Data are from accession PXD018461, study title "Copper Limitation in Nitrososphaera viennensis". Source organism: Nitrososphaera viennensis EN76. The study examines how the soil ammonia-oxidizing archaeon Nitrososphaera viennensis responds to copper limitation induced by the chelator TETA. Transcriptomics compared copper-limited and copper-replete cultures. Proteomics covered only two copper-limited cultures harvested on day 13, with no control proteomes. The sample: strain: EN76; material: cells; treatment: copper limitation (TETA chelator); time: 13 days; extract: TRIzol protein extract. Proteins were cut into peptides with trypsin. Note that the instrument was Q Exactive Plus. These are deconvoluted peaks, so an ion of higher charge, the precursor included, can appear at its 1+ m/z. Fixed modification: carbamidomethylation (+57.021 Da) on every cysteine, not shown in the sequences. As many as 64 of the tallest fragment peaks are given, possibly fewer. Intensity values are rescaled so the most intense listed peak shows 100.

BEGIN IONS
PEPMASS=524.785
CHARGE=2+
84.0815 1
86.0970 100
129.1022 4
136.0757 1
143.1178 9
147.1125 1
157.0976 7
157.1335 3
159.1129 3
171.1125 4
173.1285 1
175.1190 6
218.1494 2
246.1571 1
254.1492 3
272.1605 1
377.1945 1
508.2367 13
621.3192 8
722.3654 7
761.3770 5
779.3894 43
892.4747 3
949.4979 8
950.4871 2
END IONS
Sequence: VGIGTIMMAR
Match probability: 99%
Molecular formula: C44H81N13O12S2; Monoisotopic mass: 1047.5569 Da; Bond coverage: 9 of 9; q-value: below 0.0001; Protein match: Glycerol-1-phosphate dehydrogenase [NAD(P)+] (egsA, A0A060HFS1); Species: Nitrososphaera viennensis; Precursor neutral mass: 1047.555 Da
Ion assignments: {"86.0970": "imm. L/I", "129.1022": "a2", "143.1178": "internal GI-CO", "157.0976": "b2", "171.1125": "internal GI", "175.1190": "y1", "246.1571": "y2", "254.1492": "internal IGT-H2O", "272.1605": "internal IGT", "377.1945": "y3", "508.2367": "y4", "621.3192": "y5", "722.3654": "y6", "761.3770": "y7-H2O", "779.3894": "y7", "892.4747": "y8", "949.4979": "y9"}